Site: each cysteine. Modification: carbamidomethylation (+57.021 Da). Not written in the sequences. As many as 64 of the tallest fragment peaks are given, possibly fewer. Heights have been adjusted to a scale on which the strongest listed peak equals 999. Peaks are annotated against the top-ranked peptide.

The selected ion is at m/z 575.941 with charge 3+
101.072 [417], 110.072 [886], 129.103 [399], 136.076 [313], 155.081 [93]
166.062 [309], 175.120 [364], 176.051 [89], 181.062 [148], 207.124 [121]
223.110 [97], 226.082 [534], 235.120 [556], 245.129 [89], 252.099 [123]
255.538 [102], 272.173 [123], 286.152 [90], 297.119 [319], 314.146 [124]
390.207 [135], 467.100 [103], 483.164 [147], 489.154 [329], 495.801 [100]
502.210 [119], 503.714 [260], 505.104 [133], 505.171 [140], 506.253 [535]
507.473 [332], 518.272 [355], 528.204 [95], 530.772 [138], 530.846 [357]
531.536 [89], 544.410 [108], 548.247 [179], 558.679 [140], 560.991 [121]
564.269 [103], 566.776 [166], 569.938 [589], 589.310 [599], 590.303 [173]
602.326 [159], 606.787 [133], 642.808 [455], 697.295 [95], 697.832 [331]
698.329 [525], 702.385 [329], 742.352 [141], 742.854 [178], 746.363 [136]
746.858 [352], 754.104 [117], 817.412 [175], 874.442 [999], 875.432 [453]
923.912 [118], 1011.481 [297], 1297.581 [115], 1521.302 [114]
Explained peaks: 101.072 [a1], 110.072 [immonium H], 175.120 [y1], 226.082 [b2-NH3], 286.152 [a3], 297.119 [b3-NH3], 314.146 [b3], 390.207 [y3], 503.714 [b9-H2O^2+], 506.253 [y9^2+], 518.272 [y4], 569.938 [precursor-H2O^3+], 589.310 [y5], 642.808 [y11^2+], 697.295 [b6-H2O], 697.832 [y12-H2O^2+], 698.329 [y12-NH3^2+], 702.385 [y6], 742.352 [y13^2+], 742.854 [y13^2+ 13C], 817.412 [y7], 874.442 [y8], 1011.481 [y9]
Best hit: QNAQCLHGDIAQSQR - 99%
Elemental formula: C68H112N26O25S
Calculated mass: 1724.8013 Da
Share of listed intensity explained: 54%
Bonds covered: 11 of 14
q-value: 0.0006
Neutral mass: 1724.801 Da

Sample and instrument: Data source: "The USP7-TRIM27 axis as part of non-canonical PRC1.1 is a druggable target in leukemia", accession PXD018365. Species sampled: Homo sapiens. The sample: strain: K562; genotype: expressing GFP-RING1B; treatment: vehicle (DMSO); extract: GFP-Trap pull-down. Peptides were produced with trypsin as the protease. Spectra were acquired by HCD fragmentation; the instrument was Q Exactive.